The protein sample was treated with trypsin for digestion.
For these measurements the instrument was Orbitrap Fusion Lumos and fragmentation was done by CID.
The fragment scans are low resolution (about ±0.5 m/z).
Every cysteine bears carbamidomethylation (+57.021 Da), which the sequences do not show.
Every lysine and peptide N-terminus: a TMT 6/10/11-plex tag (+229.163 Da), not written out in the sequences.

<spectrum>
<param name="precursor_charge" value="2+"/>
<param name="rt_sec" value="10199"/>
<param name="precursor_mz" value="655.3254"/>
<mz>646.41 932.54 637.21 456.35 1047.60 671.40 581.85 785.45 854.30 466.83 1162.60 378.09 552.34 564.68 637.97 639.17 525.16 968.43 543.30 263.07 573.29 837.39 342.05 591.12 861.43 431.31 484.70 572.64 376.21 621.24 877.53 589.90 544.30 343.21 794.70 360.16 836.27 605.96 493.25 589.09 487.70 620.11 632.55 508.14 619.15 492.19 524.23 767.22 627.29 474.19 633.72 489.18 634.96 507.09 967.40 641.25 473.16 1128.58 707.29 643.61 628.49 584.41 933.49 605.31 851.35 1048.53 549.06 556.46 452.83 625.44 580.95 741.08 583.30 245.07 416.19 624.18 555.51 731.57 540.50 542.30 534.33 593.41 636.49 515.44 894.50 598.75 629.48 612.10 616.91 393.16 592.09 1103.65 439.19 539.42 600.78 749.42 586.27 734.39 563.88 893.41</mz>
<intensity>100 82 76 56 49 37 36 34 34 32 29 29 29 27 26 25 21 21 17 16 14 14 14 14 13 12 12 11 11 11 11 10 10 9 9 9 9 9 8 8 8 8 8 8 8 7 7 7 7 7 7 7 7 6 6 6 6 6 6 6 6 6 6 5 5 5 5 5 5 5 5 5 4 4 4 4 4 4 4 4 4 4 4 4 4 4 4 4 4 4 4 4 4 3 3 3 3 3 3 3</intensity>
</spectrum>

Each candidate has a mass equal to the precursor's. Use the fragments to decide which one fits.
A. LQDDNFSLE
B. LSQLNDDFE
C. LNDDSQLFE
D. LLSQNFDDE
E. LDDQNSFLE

D fits best.

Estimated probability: 0.99
Fragment assignments: y2 263.07; y3 378.09; y4 525.16; y5 639.17; y6 767.22; y7 854.30; y8 967.40; b1 343.21; b2 456.35; b3 543.30; b4 671.40; b5 785.45; b6 932.54; b7 1047.60; b8 1162.60; y2-H2O 245.07; y3-H2O 360.16; y4-H2O 507.09; y5-H2O 621.24; y7-H2O 836.27; a3 515.44; prec-H2O^2+ 646.41; b6 isotope 933.49; b7 isotope 1048.53